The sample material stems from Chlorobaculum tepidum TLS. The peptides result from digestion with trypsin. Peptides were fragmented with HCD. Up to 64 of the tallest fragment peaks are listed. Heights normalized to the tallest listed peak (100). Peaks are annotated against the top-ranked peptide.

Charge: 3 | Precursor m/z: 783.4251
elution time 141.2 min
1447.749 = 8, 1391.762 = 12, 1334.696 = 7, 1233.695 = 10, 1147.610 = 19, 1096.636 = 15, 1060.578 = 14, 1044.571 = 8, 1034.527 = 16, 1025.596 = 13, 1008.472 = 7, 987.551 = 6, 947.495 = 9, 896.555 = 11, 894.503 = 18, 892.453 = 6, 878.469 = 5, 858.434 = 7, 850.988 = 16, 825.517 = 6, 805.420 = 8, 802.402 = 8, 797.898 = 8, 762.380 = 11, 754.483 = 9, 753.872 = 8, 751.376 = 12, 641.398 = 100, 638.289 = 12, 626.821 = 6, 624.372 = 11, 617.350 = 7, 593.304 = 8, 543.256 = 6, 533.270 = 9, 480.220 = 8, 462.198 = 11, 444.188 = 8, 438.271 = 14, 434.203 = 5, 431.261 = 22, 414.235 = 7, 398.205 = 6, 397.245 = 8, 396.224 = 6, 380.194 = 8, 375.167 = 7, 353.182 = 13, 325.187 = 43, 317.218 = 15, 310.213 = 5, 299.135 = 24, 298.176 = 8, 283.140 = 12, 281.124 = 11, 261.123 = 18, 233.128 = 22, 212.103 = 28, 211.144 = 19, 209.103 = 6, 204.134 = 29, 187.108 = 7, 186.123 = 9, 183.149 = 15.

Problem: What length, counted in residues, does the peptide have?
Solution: The peptide is 23 residues long.

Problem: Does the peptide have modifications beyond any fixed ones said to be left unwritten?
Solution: Negative.

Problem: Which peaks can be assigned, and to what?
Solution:
ion	m/z
y2	204.13
y3	317.22
y4	431.26
y6	641.40
y7	754.48
y8	825.52
y9	896.56
y10	1025.60
y11	1096.64
y12	1233.70
y12^2	617.35
y14	1391.76
y17^2	850.99
y18^2	894.50
y20^2	987.55
y21^2	1044.57
b2	261.12
b3	375.17
b4	462.20
b8	858.43
b12^2	626.82
b15^2	762.38
b16^2	797.90
y2-H2O	186.12
y2-NH3	187.11
y4-NH3	414.24
y6-NH3	624.37
b4-H2O	444.19
b5-H2O	543.26
a2	233.13
a4	434.20
int PL-CO	183.15
int AH	209.10
int PL	211.14
int PN	212.10
int PNS-H2O	281.12
int SPL	298.18
int PNS	299.14
int PLV	310.21
int PLN	325.19
int VSPL	397.25
int PNSV	398.21
int IPLN	438.27

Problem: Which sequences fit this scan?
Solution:
1. YPNSVSPLVSAHAEAAIPLNLGK - confident

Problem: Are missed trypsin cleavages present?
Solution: No missed sites.

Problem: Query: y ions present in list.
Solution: y2, y3, y4, y6, y7, y8, y9, y10, y11, y12, y14, y17, y18, y20 and y21.